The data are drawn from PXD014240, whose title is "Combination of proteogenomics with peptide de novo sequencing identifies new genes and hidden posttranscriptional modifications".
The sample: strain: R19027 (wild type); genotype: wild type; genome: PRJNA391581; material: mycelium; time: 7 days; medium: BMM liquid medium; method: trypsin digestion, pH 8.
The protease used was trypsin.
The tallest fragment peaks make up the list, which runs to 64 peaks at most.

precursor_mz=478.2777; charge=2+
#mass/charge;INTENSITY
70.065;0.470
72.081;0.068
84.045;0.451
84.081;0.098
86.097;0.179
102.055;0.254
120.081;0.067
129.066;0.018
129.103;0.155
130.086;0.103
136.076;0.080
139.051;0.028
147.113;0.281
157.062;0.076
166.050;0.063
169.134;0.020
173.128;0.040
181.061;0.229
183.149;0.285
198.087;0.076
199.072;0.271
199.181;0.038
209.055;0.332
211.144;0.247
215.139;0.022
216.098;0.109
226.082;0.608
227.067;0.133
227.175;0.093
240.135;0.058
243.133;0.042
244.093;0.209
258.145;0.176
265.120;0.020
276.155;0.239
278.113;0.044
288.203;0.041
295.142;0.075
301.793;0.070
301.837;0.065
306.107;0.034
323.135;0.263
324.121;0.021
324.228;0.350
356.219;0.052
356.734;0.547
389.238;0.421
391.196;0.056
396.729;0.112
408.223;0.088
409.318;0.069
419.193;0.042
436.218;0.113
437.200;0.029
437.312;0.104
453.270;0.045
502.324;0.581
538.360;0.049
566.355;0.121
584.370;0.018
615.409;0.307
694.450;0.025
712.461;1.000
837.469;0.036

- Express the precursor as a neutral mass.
  954.541 Da, calculated as (m/z − 1.00728) × 2.

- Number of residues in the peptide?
  It contains 8 residues.

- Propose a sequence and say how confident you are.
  {"ENPLLLEK": "99%"}

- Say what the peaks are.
  * 70.065 = Imm-P
* 84.045 = Imm-E-18
* 84.081 = Imm-K-17
* 86.097 = Imm-L/I
* 102.055 = a1
* 129.103 = y1-18
* 130.086 = y1-17
* 147.113 = y1
* 183.149 = PL-28 internal
* 199.181 = LL-28 internal
* 211.144 = PL internal
* 215.139 = LE-28 internal
* 216.098 = a2
* 226.082 = b2-18
* 227.067 = b2-17
* 227.175 = LL internal
* 243.133 = LE internal
* 244.093 = b2
* 258.145 = y2-18
* 276.155 = y2
* 323.135 = b3-18
* 324.121 = b3-17
* 324.228 = PLL internal
* 356.219 = LLE internal
* 356.734 = y6^2
* 389.238 = y3
* 436.218 = b4-18
* 437.200 = b4-17
* 437.312 = PLLL internal
* 502.324 = y4
* 566.355 = PLLLE internal
* 615.409 = y5
* 694.450 = y6-18
* 712.461 = y6

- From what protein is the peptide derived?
  Glutamate pyruvate transaminase (SMACR_06144, A0A8S8ZJI5), residues 79 to 86.